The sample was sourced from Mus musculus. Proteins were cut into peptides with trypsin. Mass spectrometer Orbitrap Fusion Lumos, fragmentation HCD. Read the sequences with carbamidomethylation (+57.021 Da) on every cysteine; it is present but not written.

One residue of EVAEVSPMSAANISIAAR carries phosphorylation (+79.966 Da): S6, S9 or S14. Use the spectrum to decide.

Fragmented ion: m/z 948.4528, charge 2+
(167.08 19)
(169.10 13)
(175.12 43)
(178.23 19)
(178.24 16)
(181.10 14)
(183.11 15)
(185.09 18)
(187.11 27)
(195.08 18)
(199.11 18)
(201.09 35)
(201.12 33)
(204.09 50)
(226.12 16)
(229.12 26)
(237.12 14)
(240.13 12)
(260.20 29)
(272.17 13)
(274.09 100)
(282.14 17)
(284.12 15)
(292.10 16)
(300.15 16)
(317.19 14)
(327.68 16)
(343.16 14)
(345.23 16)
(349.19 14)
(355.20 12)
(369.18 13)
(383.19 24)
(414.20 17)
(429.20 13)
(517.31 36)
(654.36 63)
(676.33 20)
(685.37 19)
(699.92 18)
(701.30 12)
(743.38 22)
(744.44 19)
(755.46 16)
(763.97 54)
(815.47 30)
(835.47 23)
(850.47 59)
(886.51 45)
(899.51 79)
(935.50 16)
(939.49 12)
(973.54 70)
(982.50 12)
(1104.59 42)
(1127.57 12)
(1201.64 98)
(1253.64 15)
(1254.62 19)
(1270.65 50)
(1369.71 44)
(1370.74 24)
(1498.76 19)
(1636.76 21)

When tested against y10 at 973.54, y11 at 1104.59 and y12 at 1201.64, the placement at S6 holds and the placement at S9 does not. Ion evidence (y9 at 886.51, y10 at 973.54 and y12 at 1201.64) fits S6, not S14. The modification resides on S6; written in full, EVAEVS[Phospho]PMSAANISIAAR.

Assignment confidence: 99%
What each peak is:
* 175.12 = y1
* 201.12 = a2
* 229.12 = b2
* 282.14 = b3-H2O
* 300.15 = b3
* 317.19 = y3
* 429.20 = b4
* 517.31 = y5
* 685.37 = y14-H3PO4^2
* 744.44 = y7
* 815.47 = y8
* 886.51 = y9
* 973.54 = y10
* 1104.59 = y11
* 1201.64 = y12
* 1270.65 = y13-H3PO4
* 1369.71 = y14-H3PO4
* 1498.76 = y15-H3PO4